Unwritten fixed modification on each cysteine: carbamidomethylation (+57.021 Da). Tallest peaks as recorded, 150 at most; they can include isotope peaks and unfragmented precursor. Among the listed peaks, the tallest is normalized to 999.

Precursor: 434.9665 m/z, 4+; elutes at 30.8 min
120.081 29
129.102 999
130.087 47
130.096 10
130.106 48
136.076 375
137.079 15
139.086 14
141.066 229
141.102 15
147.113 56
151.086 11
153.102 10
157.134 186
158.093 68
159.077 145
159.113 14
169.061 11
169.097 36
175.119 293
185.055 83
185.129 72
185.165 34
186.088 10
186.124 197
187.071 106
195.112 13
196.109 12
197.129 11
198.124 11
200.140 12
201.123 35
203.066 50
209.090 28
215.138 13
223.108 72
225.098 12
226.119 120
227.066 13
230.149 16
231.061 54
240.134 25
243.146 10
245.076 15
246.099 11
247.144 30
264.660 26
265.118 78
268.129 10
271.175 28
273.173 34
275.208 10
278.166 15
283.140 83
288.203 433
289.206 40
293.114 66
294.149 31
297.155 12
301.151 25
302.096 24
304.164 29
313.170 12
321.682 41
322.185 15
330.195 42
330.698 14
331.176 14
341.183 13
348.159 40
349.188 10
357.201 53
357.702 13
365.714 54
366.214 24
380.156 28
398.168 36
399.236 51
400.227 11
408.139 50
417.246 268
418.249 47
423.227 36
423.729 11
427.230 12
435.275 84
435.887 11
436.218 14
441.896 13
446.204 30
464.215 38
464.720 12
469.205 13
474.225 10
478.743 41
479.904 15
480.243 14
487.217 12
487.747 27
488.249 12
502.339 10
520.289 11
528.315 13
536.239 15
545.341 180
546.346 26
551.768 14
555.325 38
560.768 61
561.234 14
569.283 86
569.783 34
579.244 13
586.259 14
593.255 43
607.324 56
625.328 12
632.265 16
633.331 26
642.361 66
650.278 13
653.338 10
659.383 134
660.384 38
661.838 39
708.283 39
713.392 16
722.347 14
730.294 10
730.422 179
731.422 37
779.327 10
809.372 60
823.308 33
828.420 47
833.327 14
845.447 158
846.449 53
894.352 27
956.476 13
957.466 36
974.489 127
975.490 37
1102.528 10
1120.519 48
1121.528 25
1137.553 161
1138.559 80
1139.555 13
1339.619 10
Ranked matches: {"LADDGKYEDANKELR": "99%"}
Modifications: none; Error: -0.5 ppm; Matched intensity: 62%; Bond coverage: 13 of 14; Precursor neutral mass: 1735.837 Da; Order not fixed by the main ion series: L1-A2
Peak assignments:
- y1+, 175.119
- y2+, 288.203
- y3+, 417.246
- y4+, 545.341
- y4++, 273.173
- y5+, 659.383
- y5++, 330.195
- y6+, 730.422
- y6++, 365.714
- y7+, 845.447
- y7++, 423.227
- y8+, 974.489
- y8++, 487.747
- y9+, 1137.553
- y9++, 569.283
- y10++, 633.331
- y11++, 661.838
- y12+++, 479.904
- b2+, 185.129
- y1-NH3+, 158.093
- y2-NH3+, 271.175
- y3-H2O+, 399.236
- y4-NH3+, 528.315
- y4-NH3++, 264.660
- y5-NH3+, 642.361
- y5-NH3++, 321.682
- y6-NH3+, 713.392
- y6-NH3++, 357.201
- y7-NH3+, 828.420
- y8-H2O+, 956.476
- y8-NH3+, 957.466
- y8-H2O++, 478.743
- y9-NH3+, 1120.519
- y9-NH3++, 560.768
- a2+, 157.134
- AD-CO internal, 159.077
- AN internal, 186.088
- GK internal, 186.124
- AD internal, 187.071
- DD-CO internal, 203.066
- ED-H2O internal, 227.066
- DD internal, 231.061
- NK internal, 243.146
- ED internal, 245.076
- YE-CO internal, 265.118
- YE internal, 293.114
- DGK internal, 301.151
- ADD internal, 302.096
- GKY internal, 349.188
- YED internal, 408.139
- DGKY internal, 464.215
- KYED internal, 536.239
- Y immonium, 136.076
- Y immonium isotope, 137.079
- y2+ isotope, 289.206
- y5-NH3++ isotope, 322.185
- y5++ isotope, 330.698
- y6-NH3++ isotope, 357.702
- y6++ isotope, 366.214
- y3+ isotope, 418.249
- y7++ isotope, 423.729
- y12+++ isotope, 480.243
- y8++ isotope, 488.249
- y4+ isotope, 546.346
- y9++ isotope, 569.783
- y5+ isotope, 660.384
- y6+ isotope, 731.422
- y7+ isotope, 846.449
- y8+ isotope, 975.490
- y9-NH3+ isotope, 1121.528
- y9+ isotope, 1138.559
- y9+ 2nd isotope, 1139.555

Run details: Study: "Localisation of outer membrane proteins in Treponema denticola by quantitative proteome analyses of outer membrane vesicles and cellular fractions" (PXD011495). The material is from Treponema denticola ATCC 35405. Recorded for this sample: strain: ATCC 35405. Digestion protease: trypsin. The instrument in this experiment was Q Exactive.